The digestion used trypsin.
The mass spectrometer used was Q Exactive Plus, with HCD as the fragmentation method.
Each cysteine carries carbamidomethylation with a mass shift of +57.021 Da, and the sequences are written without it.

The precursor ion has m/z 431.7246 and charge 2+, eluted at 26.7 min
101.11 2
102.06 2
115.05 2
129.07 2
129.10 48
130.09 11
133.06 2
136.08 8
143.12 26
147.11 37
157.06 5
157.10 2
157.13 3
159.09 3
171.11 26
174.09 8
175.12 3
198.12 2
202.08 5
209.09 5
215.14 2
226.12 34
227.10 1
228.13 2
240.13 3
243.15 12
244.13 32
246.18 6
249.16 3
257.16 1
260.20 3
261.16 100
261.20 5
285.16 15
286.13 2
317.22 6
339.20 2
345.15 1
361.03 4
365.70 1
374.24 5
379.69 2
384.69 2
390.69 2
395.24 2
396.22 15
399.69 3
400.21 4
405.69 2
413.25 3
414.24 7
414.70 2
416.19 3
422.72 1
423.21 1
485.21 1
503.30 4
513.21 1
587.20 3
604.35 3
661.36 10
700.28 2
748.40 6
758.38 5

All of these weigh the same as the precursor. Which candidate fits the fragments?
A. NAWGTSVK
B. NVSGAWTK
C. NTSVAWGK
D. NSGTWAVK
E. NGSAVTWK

D (NSGTWAVK). Compare the matched b and y ions: 3 for A, 2 for B, 2 for C, 8 for D and 3 for E.

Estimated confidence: confident
Peak labels:
147.11 y1
246.18 y2
317.22 y3
503.30 y4
604.35 y5
661.36 y6
748.40 y7
202.08 b2
129.10 y1-H2O
130.09 y1-NH3
365.70 y7-H2O++
174.09 a2
422.72 prec-H2O++
423.21 prec-NH3++
101.11 Imm-K
159.09 Imm-W